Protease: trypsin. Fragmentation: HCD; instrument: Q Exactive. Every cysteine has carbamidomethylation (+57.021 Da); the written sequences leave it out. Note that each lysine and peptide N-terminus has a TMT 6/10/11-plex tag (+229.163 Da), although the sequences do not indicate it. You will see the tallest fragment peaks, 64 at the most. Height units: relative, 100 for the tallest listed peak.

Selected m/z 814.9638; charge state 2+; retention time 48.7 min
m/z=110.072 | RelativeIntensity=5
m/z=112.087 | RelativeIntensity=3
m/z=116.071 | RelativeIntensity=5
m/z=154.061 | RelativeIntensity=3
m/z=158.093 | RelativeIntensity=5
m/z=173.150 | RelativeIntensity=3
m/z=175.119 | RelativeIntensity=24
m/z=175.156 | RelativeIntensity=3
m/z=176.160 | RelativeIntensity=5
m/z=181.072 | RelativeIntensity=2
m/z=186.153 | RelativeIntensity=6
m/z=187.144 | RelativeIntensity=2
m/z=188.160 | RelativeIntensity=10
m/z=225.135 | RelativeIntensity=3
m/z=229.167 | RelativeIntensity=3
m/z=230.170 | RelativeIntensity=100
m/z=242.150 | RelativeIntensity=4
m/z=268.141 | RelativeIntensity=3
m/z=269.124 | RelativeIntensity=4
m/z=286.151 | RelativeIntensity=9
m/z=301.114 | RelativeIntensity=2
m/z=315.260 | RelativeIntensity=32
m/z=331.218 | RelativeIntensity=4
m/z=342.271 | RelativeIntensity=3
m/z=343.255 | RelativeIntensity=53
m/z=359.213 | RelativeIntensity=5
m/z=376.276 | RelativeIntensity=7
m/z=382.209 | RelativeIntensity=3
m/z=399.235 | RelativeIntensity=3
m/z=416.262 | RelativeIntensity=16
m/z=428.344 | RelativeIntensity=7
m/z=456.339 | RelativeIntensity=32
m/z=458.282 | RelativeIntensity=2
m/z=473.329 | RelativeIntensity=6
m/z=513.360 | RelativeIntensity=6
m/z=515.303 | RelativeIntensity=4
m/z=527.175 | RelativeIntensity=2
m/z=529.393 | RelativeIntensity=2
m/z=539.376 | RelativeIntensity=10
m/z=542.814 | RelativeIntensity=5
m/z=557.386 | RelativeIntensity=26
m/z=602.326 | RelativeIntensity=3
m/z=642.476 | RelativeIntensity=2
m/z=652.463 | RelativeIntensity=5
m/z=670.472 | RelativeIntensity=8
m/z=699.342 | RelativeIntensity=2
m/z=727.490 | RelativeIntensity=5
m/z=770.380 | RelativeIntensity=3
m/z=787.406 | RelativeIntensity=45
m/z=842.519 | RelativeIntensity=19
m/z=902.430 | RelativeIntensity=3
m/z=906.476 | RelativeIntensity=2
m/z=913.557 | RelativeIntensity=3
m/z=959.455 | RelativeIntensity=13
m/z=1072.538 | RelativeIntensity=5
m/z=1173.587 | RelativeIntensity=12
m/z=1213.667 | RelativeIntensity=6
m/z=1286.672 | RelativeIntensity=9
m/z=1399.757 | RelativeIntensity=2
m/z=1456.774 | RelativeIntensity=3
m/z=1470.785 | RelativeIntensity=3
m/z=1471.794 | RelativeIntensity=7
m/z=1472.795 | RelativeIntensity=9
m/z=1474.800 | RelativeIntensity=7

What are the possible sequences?
LLTIGDANGEIQR
Certainty: confident

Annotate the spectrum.
230.170 whole tag, 343.255 b(1), 787.406 y(7), 315.260 a(1), 456.339 b(2), 557.386 b(3), 175.119 y(1), 842.519 b(6), 416.262 y(3), 959.455 y(9), 1173.587 y(11), 539.376 b(3)-H2O, 286.151 y(2)-NH3, 1286.672 y(12), 670.472 b(4), 428.344 a(2), 1213.667 b(10), 727.490 b(5), 1072.538 y(10), 652.463 b(4)-H2O, 158.093 y(1)-NH3, 242.150 internal IQ, 112.087 immonium R-NH3, 399.235 y(3)-NH3, 602.326 y(5), 902.430 y(8), 913.557 b(7), 770.380 y(7)-NH3, 529.393 a(3), 301.114 internal DAN, 642.476 a(4), 699.342 y(6)-NH3

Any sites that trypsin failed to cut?
No site was missed.

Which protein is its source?
Histone-arginine methyltransferase CARM1 (Carm1, Q9WVG6), residues 38 to 50.

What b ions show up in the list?
b1, b2, b3, b4, b5, b6, b7 and b10.